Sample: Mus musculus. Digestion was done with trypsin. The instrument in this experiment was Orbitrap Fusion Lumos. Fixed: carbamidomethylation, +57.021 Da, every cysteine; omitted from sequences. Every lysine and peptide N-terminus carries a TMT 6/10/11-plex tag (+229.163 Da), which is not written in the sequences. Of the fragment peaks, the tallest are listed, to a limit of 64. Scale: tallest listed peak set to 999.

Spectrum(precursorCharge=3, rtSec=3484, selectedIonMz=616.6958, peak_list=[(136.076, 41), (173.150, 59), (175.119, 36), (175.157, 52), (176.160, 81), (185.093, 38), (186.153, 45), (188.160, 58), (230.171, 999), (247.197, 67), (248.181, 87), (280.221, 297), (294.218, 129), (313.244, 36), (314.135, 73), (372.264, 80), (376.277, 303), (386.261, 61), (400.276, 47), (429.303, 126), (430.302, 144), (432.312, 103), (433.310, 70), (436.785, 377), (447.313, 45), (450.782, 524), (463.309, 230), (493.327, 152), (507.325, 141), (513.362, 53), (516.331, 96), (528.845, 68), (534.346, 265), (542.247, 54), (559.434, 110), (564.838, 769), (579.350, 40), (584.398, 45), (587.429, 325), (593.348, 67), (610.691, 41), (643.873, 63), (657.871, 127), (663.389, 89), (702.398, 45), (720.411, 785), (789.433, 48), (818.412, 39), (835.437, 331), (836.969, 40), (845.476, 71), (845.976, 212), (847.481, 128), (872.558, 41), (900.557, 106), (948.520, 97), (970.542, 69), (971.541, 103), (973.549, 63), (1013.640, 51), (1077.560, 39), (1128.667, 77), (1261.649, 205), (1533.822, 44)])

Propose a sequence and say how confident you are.
KPSELN[Deamidated]GEASK
ID confidence: confident

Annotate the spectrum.
376.277 y1, 463.309 y2, 534.346 y3, 663.389 y4, 720.411 y5, 835.437 y6, 948.520 y7, 1077.560 y8, 1261.649 y10, 587.429 b1, 294.218 b1(2+), 386.261 b3(2+), 900.557 b4, 450.782 b4(2+), 1013.640 b5, 507.325 b5(2+), 1128.667 b6, 564.838 b6(2+), 593.348 b7(2+), 657.871 b8(2+), 516.331 y3-H2O, 702.398 y5-H2O, 818.412 y6-NH3, 559.434 a1, 872.558 a4, 610.691 parent-H2O(3+), 185.093 internal PS, 314.135 internal PSE, 542.247 internal PSELN[Deamidated], 230.171 intact tag

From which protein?
CD44 antigen (Cd44, P15379), residues 731 to 741.

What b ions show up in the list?
b1, b3, b4, b5, b6, b7 and b8.